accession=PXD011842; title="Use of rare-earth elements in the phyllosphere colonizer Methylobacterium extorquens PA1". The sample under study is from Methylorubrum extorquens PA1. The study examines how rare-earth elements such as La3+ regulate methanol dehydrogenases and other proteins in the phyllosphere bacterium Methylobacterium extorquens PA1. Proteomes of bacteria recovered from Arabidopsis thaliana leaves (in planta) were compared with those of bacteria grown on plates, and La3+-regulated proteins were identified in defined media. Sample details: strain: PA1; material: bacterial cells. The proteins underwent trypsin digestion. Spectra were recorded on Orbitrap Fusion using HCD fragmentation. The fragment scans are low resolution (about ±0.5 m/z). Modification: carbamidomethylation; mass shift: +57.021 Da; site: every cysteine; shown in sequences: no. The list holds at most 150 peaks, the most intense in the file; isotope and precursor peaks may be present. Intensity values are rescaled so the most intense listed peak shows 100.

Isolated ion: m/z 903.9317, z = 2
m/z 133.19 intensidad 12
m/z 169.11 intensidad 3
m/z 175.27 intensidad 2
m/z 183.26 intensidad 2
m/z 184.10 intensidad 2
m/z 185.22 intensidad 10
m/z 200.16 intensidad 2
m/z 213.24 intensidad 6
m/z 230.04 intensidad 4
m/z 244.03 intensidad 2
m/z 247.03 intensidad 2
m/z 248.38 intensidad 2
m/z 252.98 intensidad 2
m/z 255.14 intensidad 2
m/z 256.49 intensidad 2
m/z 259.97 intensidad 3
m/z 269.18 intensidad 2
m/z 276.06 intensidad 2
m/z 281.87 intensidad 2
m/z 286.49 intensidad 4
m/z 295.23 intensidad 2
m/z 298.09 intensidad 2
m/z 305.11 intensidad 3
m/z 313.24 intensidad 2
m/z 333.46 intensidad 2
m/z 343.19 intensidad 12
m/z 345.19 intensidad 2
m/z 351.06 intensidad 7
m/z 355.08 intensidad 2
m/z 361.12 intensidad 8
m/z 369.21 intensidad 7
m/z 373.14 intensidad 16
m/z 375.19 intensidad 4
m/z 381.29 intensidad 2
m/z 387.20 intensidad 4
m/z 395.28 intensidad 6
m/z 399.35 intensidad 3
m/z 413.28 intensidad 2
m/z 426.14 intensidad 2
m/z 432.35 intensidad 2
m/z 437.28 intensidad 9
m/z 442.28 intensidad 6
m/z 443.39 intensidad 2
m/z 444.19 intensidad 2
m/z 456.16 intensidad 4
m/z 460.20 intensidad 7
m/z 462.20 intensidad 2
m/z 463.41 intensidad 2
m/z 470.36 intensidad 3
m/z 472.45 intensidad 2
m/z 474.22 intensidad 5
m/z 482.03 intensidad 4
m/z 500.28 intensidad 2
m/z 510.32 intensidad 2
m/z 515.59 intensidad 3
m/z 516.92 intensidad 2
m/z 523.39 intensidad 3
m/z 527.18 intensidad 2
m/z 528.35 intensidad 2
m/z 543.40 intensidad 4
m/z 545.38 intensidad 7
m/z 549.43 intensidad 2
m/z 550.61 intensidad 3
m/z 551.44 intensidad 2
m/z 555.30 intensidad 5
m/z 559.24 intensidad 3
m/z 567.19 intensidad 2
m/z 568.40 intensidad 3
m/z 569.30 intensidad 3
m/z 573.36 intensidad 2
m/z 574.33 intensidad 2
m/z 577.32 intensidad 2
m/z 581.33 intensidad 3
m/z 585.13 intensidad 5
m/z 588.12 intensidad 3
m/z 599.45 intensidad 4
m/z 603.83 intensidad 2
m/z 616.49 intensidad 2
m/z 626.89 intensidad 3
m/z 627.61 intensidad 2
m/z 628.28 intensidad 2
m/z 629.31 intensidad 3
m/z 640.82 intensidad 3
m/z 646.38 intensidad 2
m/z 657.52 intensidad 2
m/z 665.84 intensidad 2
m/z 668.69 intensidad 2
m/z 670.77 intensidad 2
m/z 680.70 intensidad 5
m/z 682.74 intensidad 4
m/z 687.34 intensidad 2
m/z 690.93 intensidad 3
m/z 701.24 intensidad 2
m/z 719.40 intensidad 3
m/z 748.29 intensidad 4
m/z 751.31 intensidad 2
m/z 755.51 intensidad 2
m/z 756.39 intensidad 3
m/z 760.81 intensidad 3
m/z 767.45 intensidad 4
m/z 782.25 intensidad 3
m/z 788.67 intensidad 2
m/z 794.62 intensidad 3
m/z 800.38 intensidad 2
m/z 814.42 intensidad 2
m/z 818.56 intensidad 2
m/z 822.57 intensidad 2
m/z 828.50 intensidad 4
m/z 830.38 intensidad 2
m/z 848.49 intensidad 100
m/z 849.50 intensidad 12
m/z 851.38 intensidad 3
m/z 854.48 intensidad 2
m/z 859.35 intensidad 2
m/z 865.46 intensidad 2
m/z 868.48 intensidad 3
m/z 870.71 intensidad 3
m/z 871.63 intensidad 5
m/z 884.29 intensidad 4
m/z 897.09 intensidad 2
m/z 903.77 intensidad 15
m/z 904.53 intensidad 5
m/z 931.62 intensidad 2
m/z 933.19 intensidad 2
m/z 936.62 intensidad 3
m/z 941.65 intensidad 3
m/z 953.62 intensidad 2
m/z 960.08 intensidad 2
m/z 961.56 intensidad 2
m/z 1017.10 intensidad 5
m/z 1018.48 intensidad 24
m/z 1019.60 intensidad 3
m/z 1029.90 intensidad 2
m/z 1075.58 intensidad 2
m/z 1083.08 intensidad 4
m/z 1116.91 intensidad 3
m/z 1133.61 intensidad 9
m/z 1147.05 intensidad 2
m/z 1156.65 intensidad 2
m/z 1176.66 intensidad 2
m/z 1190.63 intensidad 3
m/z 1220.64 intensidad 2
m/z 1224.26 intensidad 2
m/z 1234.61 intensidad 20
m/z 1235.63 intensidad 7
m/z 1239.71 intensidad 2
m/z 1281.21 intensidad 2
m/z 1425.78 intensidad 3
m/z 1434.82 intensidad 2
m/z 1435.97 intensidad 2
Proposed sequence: LVCSITDGIPAQDMMR
How sure: near certain, 99%
Mods: only the fixed ones | Elemental formula: C74H127N21O25S3 | Calculated monoisotopic mass: 1805.8474 Da | Precursor mass error: +0.8 ppm | Taxon: Methylorubrum extorquens | Observed mass: 1805.849 Da | Order not fixed by the main ion series: L1-V2, P10-D13
Annotation:
175.27 y1
185.22 a2
213.24 b2
373.14 b3
437.28 y3
442.28 b4-H2O
443.39 b4-H2O M+1
460.20 b4
545.38 a5
555.30 b5-H2O
573.36 b5
646.38 a6
828.50 b8-H2O
830.38 y7-H2O
848.49 y7
849.50 y7 M+1
961.56 y8
1018.48 y9
1019.60 y9 M+1
1133.61 y10
1234.61 y11
1235.63 y11 M+1
1434.82 y13
1435.97 y13 M+1